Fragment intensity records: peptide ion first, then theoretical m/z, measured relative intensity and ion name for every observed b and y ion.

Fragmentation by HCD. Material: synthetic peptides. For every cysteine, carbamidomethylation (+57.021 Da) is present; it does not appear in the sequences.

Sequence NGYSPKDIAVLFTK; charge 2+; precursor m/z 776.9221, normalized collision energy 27
147.113 63 y1
172.072 19 b2
248.160 82 y2
335.135 80 b3
395.229 63 y3
422.167 37 b4
508.313 51 y4
523.269 18 b10^2
566.342 19 y10^2
579.811 16 b11^2
609.858 55 y11^2
691.390 15 y12^2
719.901 38 y13^2
946.463 20 b9
1045.531 56 b10
1131.677 100 y10
1158.615 39 b11
1218.709 72 y11
1305.684 20 b12

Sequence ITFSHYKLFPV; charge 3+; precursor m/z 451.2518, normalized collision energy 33
118.086 1 y1
215.139 100 y2
362.207 7 y3
439.232 1 b7^2
452.258 4 y7^2
495.774 4 y8^2
569.308 2 y9^2
603.386 1 y5
619.832 2 y10^2
766.450 3 y6
877.457 8 b7
903.509 1 y7
990.541 1 y8

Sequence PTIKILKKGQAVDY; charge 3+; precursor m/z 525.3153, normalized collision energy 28
182.081 88 y1
199.108 13 b2
277.189 1 b5^2
297.108 83 y2
312.192 5 b3
333.731 1 b6^2
396.177 1 y3
397.779 3 b7^2
440.287 8 b4
454.745 1 y8^2
461.826 2 b8^2
490.337 1 b9^2
511.287 1 y9^2
553.371 8 b5
554.366 9 b10^2
567.830 1 y10^2
589.885 21 b11^2
631.877 5 y11^2
639.419 88 b12^2
666.455 5 b6
688.419 18 y12^2
696.932 100 b13^2
738.943 19 y13^2
780.389 2 y7
794.550 1 b7
908.484 1 y8
1021.568 1 y9
1134.652 1 y10

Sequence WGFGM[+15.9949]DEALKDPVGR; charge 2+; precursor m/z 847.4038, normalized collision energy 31
175.119 4 y1
232.140 6 y2
244.108 10 b2
331.209 2 y3
391.176 2 b3
428.256 100 y8^2
428.262 100 y4
448.198 1 b4
492.777 2 y9^2
543.289 15 y5
550.291 1 y10^2
595.233 1 b5
623.808 2 y11^2
652.319 7 y12^2
671.383 11 y6
710.260 2 b6
725.853 7 y13^2
754.364 8 y14^2
784.468 12 y7
855.505 12 y8
910.340 1 b8
984.547 9 y9
1099.574 9 y10
1246.610 3 y11
1266.546 8 b11
1303.631 4 y12
1507.721 1 y14

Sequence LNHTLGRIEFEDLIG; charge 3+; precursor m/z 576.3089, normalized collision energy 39
189.123 62 y2
228.134 18 b2
365.193 65 b3
396.727 13 b7^2
466.241 22 b4
517.791 41 b9^2
655.846 24 b11^2
713.360 100 b12^2
1034.574 17 b9
1425.712 77 b12